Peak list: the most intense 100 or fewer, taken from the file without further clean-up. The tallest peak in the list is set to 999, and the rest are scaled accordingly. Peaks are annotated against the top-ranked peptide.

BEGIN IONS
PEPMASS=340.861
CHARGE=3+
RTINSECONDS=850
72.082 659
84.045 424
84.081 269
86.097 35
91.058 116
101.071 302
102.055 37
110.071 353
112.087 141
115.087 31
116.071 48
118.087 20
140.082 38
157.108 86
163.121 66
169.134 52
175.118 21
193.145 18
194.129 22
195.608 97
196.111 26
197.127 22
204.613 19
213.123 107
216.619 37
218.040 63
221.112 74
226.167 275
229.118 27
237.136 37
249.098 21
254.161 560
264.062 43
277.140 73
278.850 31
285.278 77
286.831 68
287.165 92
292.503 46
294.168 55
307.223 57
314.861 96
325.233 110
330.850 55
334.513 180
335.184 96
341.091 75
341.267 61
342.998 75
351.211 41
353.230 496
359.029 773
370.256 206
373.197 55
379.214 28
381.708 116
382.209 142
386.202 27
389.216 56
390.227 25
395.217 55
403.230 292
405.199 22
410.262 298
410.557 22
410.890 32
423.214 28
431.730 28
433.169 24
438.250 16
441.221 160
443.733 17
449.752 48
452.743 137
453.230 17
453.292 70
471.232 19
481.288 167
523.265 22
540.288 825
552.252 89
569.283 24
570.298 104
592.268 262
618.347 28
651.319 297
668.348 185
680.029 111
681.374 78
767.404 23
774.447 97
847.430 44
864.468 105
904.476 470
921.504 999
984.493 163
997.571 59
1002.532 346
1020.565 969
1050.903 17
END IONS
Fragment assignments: 72.08 V immonium, 84.05 E-18 immonium, 101.07 Q immonium, 102.06 E immonium, 110.07 H immonium, 112.09 R-17 immonium, 118.09 y1, 226.17 a2, 229.12 y2-18, 237.14 b2-17, 254.16 b2, 325.23 a3, 335.18 p-17^3, 353.23 b3, 379.21 b6-17^2, 386.20 y3-17, 403.23 y3, 443.73 b7-17^2, 453.29 a4, 481.29 b4, 523.27 y4-17, 540.29 y4, 618.35 b5, 651.32 y5-17, 668.35 y5, 774.45 b6, 864.47 y7, 1020.57 p
Best match: RPVQHREV (confidence 99%)
PTMs: none
Calculated monoisotopic mass: 1019.5625 Da
Explained intensity: 47%
Bonds covered: 7 of 7
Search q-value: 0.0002
Taxon: Homo sapiens

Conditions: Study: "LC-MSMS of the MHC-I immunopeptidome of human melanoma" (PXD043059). Species: Homo sapiens. Recorded for this sample: extract: MHC class I immunoprecipitated peptides. The experiment did not involve protease digestion of the sample. Note that the instrument was orbitrap.